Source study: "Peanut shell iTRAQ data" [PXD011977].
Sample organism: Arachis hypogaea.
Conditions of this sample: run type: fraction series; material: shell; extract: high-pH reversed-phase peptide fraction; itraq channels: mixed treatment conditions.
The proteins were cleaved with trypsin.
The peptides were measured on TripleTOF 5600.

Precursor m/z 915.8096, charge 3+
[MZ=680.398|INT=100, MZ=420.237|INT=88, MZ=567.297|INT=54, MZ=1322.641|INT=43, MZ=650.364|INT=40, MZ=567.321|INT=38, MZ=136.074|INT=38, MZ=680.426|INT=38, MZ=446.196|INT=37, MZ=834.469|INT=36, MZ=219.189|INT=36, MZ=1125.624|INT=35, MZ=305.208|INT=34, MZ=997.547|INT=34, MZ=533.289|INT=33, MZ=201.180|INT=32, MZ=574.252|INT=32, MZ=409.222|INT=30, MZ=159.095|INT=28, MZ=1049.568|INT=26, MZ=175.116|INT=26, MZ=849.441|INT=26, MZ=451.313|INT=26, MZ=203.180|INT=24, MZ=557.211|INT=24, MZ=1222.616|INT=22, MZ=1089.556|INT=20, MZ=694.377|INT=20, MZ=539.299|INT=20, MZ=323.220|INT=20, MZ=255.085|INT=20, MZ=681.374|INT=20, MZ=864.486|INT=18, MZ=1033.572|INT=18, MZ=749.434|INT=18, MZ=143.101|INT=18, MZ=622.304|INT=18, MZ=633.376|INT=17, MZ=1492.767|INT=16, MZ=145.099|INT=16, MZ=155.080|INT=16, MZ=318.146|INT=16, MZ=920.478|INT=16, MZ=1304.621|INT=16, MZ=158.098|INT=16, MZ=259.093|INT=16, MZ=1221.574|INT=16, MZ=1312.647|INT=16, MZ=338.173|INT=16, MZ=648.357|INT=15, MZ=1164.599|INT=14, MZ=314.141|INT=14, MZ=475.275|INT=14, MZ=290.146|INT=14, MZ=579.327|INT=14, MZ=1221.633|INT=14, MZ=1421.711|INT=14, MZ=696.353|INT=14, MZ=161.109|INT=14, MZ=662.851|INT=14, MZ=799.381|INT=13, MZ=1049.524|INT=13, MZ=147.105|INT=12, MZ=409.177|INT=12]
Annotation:
| m/z | ion |
|---|---|
| 680.398 | b3 |
| 420.237 | b1 |
| 1322.641 | y12 |
| 650.364 | y6 |
| 136.074 | imm Y |
| 834.469 | b5 |
| 997.547 | b6 |
| 409.222 | y3 |
| 1049.568 | y9 |
| 175.116 | y1 |
| 749.434 | y7 |
| 1492.767 | y14 |
| 318.146 | internal PGY |
| 1304.621 | y12-18 |
| 1164.599 | y10 |
| 579.327 | y5 |
| 1421.711 | y13 |
Proposed sequence: (itraq8)-N(deam)FLPGYQQAVTGDWNVAGIAYR [firm, 99%]
Mods: an iTRAQ 8-plex tag on the N-terminus and deamidation on N1
Chemical formula: C119[13C]7H185N32[15N]O36
Explained intensity: 36%
Bonds covered: 14 of 21
Source protein: Formate dehydrogenase, mitochondrial (Ahy_A05g022553, A0A444Z225)
Precursor neutral mass: 2744.407 Da
Order not fixed by the main ion series: F2-L3, P4-G5, T11-G12, W14-N15, G18-I19, A20-Y21